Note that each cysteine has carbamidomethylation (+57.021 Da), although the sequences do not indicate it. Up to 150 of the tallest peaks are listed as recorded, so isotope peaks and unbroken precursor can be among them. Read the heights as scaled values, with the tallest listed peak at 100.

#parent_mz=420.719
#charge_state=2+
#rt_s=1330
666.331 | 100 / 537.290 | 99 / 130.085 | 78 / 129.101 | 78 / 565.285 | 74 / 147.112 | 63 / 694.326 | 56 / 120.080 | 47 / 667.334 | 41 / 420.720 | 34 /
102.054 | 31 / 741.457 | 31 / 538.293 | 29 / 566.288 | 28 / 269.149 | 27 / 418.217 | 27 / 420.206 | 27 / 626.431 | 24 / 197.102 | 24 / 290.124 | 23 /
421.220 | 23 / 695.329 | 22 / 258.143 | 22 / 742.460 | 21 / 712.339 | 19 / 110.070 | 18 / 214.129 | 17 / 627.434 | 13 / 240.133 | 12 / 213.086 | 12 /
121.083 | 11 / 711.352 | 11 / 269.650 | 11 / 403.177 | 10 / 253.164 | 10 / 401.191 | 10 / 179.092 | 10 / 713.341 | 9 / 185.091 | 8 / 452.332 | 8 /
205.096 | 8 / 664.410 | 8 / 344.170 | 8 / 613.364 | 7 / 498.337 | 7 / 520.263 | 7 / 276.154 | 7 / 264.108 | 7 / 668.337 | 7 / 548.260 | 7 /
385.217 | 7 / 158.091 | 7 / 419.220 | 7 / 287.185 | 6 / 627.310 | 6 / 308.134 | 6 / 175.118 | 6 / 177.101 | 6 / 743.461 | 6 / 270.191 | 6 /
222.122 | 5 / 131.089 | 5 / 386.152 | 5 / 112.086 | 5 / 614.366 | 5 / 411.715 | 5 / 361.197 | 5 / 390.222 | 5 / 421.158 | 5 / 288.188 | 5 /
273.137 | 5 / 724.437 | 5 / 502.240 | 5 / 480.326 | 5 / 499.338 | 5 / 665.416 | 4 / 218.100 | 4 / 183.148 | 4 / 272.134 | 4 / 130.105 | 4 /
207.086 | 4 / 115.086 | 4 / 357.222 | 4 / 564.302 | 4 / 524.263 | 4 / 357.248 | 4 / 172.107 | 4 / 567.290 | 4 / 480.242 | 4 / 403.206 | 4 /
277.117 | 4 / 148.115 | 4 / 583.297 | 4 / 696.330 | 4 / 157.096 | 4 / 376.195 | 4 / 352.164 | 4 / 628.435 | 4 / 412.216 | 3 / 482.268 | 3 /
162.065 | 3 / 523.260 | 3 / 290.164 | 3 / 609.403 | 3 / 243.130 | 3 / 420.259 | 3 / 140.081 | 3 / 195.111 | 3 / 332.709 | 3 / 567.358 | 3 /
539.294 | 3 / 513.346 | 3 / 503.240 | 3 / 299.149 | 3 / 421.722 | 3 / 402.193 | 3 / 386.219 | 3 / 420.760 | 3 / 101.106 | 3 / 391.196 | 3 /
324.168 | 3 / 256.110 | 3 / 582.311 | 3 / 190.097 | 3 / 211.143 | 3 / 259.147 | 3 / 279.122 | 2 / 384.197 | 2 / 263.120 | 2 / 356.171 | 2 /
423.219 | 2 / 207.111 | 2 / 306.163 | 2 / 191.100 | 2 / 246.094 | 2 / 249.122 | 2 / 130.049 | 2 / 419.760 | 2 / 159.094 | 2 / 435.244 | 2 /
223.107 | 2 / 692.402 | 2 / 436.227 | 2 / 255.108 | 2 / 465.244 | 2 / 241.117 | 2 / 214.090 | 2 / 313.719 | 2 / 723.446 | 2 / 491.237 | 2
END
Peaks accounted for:
666.33 a(6)
537.29 a(5)
130.09 y(1)-NH3
129.10 y(1)-H2O
565.29 b(5)
147.11 y(1)
694.33 b(6)
120.08 imm F
667.33 a(6) isotope
420.72 parent++
102.05 imm E
538.29 a(5) isotope
566.29 b(5) isotope
418.22 b(4)
197.10 b(2)-NH3
421.22 parent++ isotope
695.33 b(6) isotope
258.14 y(2)-H2O
214.13 b(2)
121.08 imm F isotope
401.19 b(4)-NH3
344.17 b(3)-NH3
276.15 y(2)
668.34 a(6) 2nd isotope
548.26 b(5)-NH3
419.22 b(4) isotope
627.31 y(5)
131.09 y(1)-NH3 isotope
112.09 imm R-NH3
411.72 parent-H2O++
361.20 b(3)
390.22 a(4)
130.11 y(1)-H2O isotope
567.29 b(5) 2nd isotope
480.24 y(4)
148.12 y(1) isotope
696.33 b(6) 2nd isotope
352.16 internal FGF
412.22 parent-H2O++ isotope
539.29 a(5) 2nd isotope
421.72 parent++ 2nd isotope
402.19 b(4)-NH3 isotope
101.11 imm K
259.15 y(2)-H2O isotope
423.22 y(3)
Top candidate: GRFGFEK
Estimated confidence: 98%
Modified residues: none | Intensity explained: 62% | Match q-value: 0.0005 | Source protein: Aminopeptidase N-like protein (Fjoh_1773, A5FJ10) | Residues whose order the peaks leave open: G1-R2

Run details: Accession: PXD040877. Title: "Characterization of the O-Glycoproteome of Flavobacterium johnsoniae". Species of origin: Flavobacterium johnsoniae UW101. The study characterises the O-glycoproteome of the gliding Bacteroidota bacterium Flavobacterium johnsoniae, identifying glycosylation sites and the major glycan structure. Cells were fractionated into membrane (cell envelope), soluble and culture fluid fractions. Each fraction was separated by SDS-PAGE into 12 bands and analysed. Sample conditions: strain: UW101; material: soluble fraction; extract: SDS-PAGE gel bands, trypsin digest. Peptides were produced with trypsin as the protease. The instrument in this experiment was Orbitrap Fusion Lumos.